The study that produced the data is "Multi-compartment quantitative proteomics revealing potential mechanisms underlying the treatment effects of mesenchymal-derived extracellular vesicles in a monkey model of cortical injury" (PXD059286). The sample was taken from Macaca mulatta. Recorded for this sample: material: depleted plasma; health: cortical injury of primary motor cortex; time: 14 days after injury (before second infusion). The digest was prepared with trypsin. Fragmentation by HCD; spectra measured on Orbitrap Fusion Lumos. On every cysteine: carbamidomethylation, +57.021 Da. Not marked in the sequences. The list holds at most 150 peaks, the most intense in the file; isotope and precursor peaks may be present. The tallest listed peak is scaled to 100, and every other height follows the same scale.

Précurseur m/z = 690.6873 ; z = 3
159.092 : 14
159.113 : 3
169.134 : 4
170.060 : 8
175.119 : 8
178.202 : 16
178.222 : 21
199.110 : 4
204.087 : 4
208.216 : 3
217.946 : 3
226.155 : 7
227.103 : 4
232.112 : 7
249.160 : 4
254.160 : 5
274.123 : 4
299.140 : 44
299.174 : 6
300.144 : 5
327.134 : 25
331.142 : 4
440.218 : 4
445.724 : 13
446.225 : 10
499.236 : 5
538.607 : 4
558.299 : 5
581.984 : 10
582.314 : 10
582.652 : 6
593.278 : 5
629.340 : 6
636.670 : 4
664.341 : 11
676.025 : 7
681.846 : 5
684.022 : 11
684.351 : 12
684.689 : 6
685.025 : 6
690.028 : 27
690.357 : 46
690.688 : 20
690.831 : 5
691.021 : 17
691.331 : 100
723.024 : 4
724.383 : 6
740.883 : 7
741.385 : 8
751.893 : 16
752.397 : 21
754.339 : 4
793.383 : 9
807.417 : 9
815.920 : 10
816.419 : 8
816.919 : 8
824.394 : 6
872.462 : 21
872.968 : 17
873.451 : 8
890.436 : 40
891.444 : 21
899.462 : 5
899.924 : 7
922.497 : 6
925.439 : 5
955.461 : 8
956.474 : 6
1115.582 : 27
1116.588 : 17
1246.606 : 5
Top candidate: YYLQGAKMPKPEASFSPR (confidence 99%)
Mods: none; Calculated mass: 2069.0404 Da; Precursor error: -0.2 ppm; Precursor neutral mass: 2069.040 Da
Matched peaks: 175.119 [y1]; 199.110 [int PE-CO]; 226.155 [int PK]; 227.103 [int PE]; 254.160 [y2-H2O]; 299.140 [a2]; 299.174 [int LQG]; 300.144 [a2 isotope]; 327.134 [b2]; 440.218 [b3]; 445.724 [y8++]; 446.225 [y8++ isotope]; 558.299 [y10++]; 664.341 [y6]; 690.688 [p+++]; 691.021 [p+++ isotope]; 751.893 [y14++]; 752.397 [y14++ isotope]; 793.383 [y7]; 815.920 [y15++]; 816.419 [y15++ isotope]; 816.919 [y15++ 2nd isotope]; 872.462 [y16++]; 872.968 [y16++ isotope]; 890.436 [y8]; 891.444 [y8 isotope]; 955.461 [b8]; 1115.582 [y10]; 1116.588 [y10 isotope]